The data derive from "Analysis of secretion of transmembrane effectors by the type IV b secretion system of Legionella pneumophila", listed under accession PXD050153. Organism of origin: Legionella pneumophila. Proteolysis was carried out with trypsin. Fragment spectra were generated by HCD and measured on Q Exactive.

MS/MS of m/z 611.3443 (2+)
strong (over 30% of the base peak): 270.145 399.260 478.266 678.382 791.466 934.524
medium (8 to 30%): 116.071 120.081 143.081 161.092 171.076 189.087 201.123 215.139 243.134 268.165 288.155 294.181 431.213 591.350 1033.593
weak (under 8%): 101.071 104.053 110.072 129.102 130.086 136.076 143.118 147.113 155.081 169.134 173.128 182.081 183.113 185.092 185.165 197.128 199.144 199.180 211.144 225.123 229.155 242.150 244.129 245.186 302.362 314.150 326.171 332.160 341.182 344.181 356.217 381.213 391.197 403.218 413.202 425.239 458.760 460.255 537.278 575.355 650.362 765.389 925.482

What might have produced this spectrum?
{"STVE(+14.02)LSIPSFK": "90%"}

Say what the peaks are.
imm(F) 120.08, y1-H2O 129.10, y1-NH3 130.09, y1 147.11, a2 161.09, b2-H2O 171.08, internal TV-CO 173.13, internal TV-H2O 183.11, internal PS 185.09, b2 189.09, internal TV 201.12, internal IP 211.14, internal VE(+14.02)-CO 215.14, internal VE(+14.02)-H2O 225.12, internal VE(+14.02) 243.13, b3-H2O 270.15, b3 288.16, y2 294.18, internal PSF-H2O 314.15, internal TVE(+14.02)-H2O 326.17, internal PSF 332.16, internal TVE(+14.02) 344.18, internal VE(+14.02)L 356.22, y3 381.21, a4 403.22, b4-H2O 413.20, b4 431.21, y8-H2O++ 458.76, y4-H2O 460.26, y4 478.27, y5 591.35, y6 678.38, y7 791.47, y8 934.52, y9 1033.59

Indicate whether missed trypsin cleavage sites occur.
None.

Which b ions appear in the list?
b2, b3 and b4.

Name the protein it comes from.
DUF945 domain-containing protein (JBK99_07375, A0A4V4P5E0), residues 162 to 172 (other genes whose proteins hold it: 5).